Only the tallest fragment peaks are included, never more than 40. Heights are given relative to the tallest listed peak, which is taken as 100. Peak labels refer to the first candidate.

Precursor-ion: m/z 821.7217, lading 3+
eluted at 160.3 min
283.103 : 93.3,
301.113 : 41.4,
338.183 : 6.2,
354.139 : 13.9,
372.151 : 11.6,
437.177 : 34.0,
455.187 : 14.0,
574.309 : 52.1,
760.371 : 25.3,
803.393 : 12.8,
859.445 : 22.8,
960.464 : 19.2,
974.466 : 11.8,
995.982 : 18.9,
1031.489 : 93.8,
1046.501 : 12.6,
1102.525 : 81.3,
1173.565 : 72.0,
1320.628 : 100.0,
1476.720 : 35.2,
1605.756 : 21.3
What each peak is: {"b3-H2O": 283.103, "b3": 301.113, "y2": 338.183, "b4-H2O": 354.139, "b4": 372.151, "b5-H2O": 455.187, "y4": 574.309, "y6": 760.371, "y15++": 803.393, "y7": 859.445, "y18++": 960.464, "y8": 974.466, "y19++": 995.982, "y9": 1031.489, "y20++": 1046.501, "y10": 1102.525, "y11": 1173.565, "y12": 1320.628, "y14": 1476.720, "y15": 1605.756}
Possible peptides:
- EGNATATNVEGVFAAGDVADHVYR	confident, 99%
Mods: none
Calculated monoisotopic mass: 2462.1462 Da
Precursor error: -1.2 ppm
Share of listed intensity explained: 96%
Bonds covered: 15 of 23
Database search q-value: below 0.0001
From protein: Thioredoxin reductase (trxB, Q88PR2)
Protein positions: 269-292
Taxon: Pseudomonas putida
Neutral mass: 2462.143 Da
Order not fixed by the main ion series: E1-N3, T7-V9, G11-V12, A19-D20, H21-V22, Y23-R24

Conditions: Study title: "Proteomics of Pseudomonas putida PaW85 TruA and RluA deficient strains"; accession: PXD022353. The origin of the sample is Pseudomonas putida KT2440. The sample: strain: PaW85 (KT2440 isogenic); material: whole cells; genotype: wild type; medium: M9 glucose + casamino acids; time: mid-log phase. Digestion enzyme: trypsin. The mass spectrometer was LTQ Orbitrap XL.